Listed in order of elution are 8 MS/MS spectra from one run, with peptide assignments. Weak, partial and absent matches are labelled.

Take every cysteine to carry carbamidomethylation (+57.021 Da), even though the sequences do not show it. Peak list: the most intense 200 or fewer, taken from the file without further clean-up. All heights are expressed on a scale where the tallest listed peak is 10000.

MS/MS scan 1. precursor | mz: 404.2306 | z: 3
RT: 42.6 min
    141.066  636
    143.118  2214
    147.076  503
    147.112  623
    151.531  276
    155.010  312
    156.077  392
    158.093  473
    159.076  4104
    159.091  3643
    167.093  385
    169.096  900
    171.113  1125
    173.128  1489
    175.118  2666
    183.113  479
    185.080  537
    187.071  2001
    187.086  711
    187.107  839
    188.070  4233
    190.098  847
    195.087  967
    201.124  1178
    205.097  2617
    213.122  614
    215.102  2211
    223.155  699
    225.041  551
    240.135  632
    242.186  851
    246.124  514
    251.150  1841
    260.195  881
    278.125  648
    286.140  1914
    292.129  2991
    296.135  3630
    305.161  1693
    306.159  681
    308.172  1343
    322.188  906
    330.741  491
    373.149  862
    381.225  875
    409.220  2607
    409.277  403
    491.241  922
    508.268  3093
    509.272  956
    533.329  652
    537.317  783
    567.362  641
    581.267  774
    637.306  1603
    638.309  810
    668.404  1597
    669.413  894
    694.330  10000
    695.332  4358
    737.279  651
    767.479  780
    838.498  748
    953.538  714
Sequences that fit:
* SAVDAVTGHLKL (strong)
Precursor neutral mass: 1209.670 Da
Matched peaks: 141.066 = b2-H2O, 159.076 = b2, 240.135 = b3-H2O, 242.186 = y2-H2O, 260.195 = y2, 567.362 = y5, 668.404 = y6, 669.413 = y6 isotope, 767.479 = y7, 838.498 = y8, 953.538 = y9

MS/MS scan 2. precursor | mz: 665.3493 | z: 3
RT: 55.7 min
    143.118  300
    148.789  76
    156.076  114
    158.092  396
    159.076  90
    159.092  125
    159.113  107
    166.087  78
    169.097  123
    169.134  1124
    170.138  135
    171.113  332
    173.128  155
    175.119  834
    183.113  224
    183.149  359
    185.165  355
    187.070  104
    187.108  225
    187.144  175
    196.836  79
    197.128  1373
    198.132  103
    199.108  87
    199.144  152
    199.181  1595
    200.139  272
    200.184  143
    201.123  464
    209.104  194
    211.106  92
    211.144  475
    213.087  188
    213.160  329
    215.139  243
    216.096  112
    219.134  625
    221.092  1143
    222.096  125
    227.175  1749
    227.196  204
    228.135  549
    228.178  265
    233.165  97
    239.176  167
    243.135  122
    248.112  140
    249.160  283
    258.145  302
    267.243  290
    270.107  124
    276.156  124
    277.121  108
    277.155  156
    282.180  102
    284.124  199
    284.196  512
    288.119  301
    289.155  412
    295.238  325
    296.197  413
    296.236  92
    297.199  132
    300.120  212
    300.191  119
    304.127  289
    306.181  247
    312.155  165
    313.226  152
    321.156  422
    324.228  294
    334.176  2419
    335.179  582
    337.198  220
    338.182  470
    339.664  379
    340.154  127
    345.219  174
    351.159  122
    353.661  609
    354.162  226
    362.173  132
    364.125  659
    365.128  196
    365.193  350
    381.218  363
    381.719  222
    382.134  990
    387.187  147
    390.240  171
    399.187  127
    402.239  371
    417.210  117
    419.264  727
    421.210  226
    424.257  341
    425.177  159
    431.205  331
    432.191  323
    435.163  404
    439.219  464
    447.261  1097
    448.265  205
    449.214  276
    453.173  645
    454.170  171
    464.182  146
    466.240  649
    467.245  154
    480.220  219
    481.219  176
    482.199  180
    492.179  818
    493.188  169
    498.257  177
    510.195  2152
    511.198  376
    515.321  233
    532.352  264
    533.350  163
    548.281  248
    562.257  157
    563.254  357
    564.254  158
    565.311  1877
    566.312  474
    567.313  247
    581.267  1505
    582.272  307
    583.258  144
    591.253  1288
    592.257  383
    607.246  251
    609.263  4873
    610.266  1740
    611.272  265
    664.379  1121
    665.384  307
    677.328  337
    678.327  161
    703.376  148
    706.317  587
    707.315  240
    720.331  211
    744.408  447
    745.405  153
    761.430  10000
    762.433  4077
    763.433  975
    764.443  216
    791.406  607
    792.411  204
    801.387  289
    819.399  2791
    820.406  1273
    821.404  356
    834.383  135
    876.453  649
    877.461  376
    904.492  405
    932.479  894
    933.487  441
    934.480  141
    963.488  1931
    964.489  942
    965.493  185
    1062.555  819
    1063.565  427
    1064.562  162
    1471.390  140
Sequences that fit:
* EDHAGVPLIVSDPVVQYR (very strong)
Precursor neutral mass: 1993.026 Da
Matched peaks: 158.092 = y1-NH3, 159.113 = internal-VS-CO, 169.097 = internal-VS-H2O, 169.134 = internal-VP-CO, 170.138 = internal-VP-CO isotope, 175.119 = y1, 183.149 = internal-PL-CO, 185.165 = internal-IV-CO, 187.108 = internal-VS, 197.128 = internal-VP, 198.132 = internal-VP isotope, 199.144 = internal-VV, 199.181 = internal-LI-CO, 200.139 = internal-VQ-CO, 200.184 = internal-LI-CO isotope, 209.104 = internal-HA, 211.144 = internal-PL, 213.087 = internal-DP, 213.160 = internal-IV, 227.175 = internal-LI, 228.135 = internal-VQ, 228.178 = internal-LI isotope, 282.180 = internal-IVS-H2O, 296.197 = internal-PVV, 297.199 = internal-PVV isotope, 300.120 = internal-SDP, 300.191 = internal-IVS, 312.155 = internal-DPV, 321.156 = y2-NH3, 324.228 = internal-PLI, 338.182 = y2, 353.661 = b7²⁺, 354.162 = b7²⁺ isotope, 364.125 = b3-H2O, 365.128 = b3-H2O isotope, 365.193 = internal-HAGV, 381.218 = y6²⁺, 381.719 = y6²⁺ isotope, 382.134 = b3, 399.187 = internal-VSDP, 424.257 = internal-PVVQ, 425.177 = a4, 435.163 = b4-H2O, 449.214 = y3-NH3, 453.173 = b4, 466.240 = y3, 467.245 = y3 isotope, 482.199 = a5, 492.179 = b5-H2O, 510.195 = b5, 511.198 = b5 isotope, 548.281 = y4-NH3, 565.311 = y4, 566.312 = y4 isotope, 567.313 = y4 2nd isotope, 581.267 = a6, 582.272 = a6 isotope, 591.253 = b6-H2O, 592.257 = b6-H2O isotope, 609.263 = b6, 610.266 = b6 isotope, 611.272 = b6 2nd isotope, 706.317 = b7, 707.315 = b7 isotope, 744.408 = y6-NH3, 761.430 = y6, 762.433 = y6 isotope, 763.433 = y6 2nd isotope, 764.443 = y6 3rd isotope, 791.406 = a8, 792.411 = a8 isotope, 801.387 = b8-H2O, 819.399 = b8, 820.406 = b8 isotope, 821.404 = b8 2nd isotope, 876.453 = y7, 877.461 = y7 isotope, 904.492 = a9, 932.479 = b9, 933.487 = b9 isotope, 963.488 = y8, 964.489 = y8 isotope, 965.493 = y8 2nd isotope, 1062.555 = y9, 1063.565 = y9 isotope, 1064.562 = y9 2nd isotope

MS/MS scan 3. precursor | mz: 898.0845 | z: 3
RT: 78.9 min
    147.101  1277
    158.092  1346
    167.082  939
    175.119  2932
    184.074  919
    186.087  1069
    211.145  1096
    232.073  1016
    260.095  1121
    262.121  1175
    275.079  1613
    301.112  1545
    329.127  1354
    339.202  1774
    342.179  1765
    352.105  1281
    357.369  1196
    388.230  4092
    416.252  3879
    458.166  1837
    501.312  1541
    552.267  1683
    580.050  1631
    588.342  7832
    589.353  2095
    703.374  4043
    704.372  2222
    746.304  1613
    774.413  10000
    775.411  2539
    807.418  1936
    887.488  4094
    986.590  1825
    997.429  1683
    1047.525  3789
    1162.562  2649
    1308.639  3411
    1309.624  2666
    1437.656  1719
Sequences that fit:
* GGAVGVEGNVSPCAEFNCLADSIAAAR (strong)
Precursor neutral mass: 2691.232 Da
Matched peaks: 158.092 = a3, 175.119 = y1, 186.087 = b3, 232.073 = internal-CA, 262.121 = internal-FN, 275.079 = internal-NC, 301.112 = internal-EGN, 329.127 = internal-PCA, 342.179 = b5, 388.230 = y4, 501.312 = y5, 552.267 = b7-H2O, 588.342 = y6, 703.374 = y7, 704.372 = y7 isotope, 774.413 = y8, 775.411 = y8 isotope, 887.488 = y9, 1047.525 = y10, 1308.639 = y12, 1309.624 = y26-NH3²⁺, 1437.656 = y13

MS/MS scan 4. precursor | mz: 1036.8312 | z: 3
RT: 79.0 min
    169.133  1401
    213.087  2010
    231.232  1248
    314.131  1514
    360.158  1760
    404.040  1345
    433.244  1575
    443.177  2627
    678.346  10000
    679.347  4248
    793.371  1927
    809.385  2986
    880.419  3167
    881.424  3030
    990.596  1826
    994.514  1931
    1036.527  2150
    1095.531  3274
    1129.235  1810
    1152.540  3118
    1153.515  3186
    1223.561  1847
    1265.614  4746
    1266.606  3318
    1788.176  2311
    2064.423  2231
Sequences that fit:
* LMDIDQEHLGIPDTEYAATIAMPASEFK isolated at M+2 (strong)
Precursor neutral mass: 3107.472 Da (M+2 peak)
Matched peaks: 213.087 = internal-PD, 360.158 = b3, 443.177 = internal-PDTE, 678.346 = y6, 679.347 = y6 isotope, 809.385 = y7, 880.419 = y8, 881.424 = y8 isotope, 1095.531 = b9, 1152.540 = b10, 1265.614 = b11

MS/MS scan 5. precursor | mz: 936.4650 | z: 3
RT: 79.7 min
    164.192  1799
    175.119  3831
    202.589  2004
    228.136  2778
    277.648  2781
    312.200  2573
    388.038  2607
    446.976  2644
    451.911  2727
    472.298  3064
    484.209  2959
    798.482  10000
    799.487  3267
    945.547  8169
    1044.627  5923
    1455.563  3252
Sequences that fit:
* DSNVSCIYTYDTVDKVFPTIQALR isolated at M+2 (weak)
Precursor neutral mass: 2806.373 Da (M+2 peak)
Matched peaks: 175.119 = y1, 798.482 = y7, 799.487 = y7 isotope, 945.547 = y8, 1044.627 = y9

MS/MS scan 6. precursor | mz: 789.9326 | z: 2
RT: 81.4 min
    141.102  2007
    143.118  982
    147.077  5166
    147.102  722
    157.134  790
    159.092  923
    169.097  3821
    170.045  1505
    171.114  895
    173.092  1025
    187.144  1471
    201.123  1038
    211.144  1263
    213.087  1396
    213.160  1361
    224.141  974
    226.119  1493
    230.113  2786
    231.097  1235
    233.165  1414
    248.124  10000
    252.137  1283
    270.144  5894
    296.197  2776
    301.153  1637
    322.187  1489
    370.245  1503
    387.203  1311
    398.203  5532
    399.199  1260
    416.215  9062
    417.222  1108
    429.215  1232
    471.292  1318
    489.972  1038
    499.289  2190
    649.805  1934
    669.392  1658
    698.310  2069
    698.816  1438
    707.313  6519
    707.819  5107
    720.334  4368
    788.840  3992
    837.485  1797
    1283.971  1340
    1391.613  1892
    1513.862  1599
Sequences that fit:
* GLKAEGIFSFLPATQ (very strong)
Precursor neutral mass: 1577.851 Da
Matched peaks: 141.102 = internal-PA-CO, 143.118 = a2, 147.077 = y1, 169.097 = internal-PA, 171.114 = b2, 173.092 = internal-AT, 211.144 = internal-LP, 230.113 = y2-H2O, 231.097 = y2-NH3, 248.124 = y2, 252.137 = internal-PAT-H2O, 270.144 = internal-PAT, 301.153 = y3-H2O, 370.245 = b4, 398.203 = y4-H2O, 416.215 = y4, 417.222 = y4 isotope, 471.292 = a5, 499.289 = b5, 669.392 = b7

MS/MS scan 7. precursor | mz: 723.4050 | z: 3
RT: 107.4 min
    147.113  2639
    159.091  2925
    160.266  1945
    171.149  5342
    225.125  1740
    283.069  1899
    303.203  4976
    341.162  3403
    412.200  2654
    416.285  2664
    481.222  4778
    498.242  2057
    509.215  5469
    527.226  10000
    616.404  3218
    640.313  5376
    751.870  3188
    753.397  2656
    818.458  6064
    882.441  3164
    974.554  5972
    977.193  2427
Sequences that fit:
* VVPGWADLIELGVSDSLIGVK isolated at M+1 (strong)
Precursor neutral mass: 2167.193 Da (M+1 peak)
Matched peaks: 147.113 = y1, 159.091 = immonium W, 171.149 = a2, 303.203 = y3, 341.162 = internal-PGW, 412.200 = internal-PGWA, 416.285 = y4, 527.226 = internal-PGWAD, 616.404 = y6, 640.313 = internal-PGWADL, 818.458 = y8, 974.554 = y10

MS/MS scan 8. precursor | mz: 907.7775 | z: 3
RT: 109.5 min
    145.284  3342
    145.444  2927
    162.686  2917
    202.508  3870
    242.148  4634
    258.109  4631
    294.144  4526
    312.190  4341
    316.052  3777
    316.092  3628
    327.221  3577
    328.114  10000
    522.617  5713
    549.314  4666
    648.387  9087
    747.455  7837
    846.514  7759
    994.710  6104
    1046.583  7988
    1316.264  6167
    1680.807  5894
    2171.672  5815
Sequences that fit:
* ADAVYAGCDPLTPDDIAEVVVFVAGR isolated at M+1 (weak)
Precursor neutral mass: 2720.311 Da (M+1 peak)
Matched peaks: 258.109 = b3, 312.190 = internal-PLT, 328.114 = internal-PDD, 549.314 = y5, 648.387 = y6, 747.455 = y7, 846.514 = y8, 1046.583 = y10

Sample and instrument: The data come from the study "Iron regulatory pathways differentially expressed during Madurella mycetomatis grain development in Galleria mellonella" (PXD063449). Sampled organism(s): Madurella mycetomatis. Conditions of this sample: strain: MM55; material: mycelia; treatment: iron limitation; time: 7 days; medium: iron-deplete yeast nitrogen base with glucose and glutamine, pH 6.5; extract: SDS lysate, FASP tryptic digest. Digest: trypsin. Acquisition details: instrument Q Exactive, fragmentation HCD.